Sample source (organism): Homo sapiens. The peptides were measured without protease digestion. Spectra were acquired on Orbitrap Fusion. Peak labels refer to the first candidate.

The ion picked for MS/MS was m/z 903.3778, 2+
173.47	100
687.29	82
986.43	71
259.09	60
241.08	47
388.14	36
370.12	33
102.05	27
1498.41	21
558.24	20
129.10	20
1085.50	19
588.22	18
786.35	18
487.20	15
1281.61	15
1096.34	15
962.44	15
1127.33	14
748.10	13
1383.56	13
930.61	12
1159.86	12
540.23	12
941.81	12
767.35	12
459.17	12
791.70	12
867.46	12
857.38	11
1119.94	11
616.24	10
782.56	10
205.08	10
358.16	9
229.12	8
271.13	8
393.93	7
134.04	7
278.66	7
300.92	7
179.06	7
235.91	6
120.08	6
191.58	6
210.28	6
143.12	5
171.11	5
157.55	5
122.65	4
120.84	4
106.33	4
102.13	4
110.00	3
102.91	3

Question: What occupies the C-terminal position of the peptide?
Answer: Aspartate, written D.

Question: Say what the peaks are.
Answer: y1 (134.04), y2 (205.08), b2 (171.11), b5 (558.24), b6 (687.29), b7 (786.35), b8 (857.38), b9 (986.43), b10 (1085.50), b5-H2O (540.23), a2 (143.12), internal-EEE-H2O (370.12), internal-EEE (388.14), internal-AEEE (459.17), internal-EEEV (487.20), imm E (102.05)

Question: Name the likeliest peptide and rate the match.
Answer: VAEEEEVAEVEEEEAD (confident)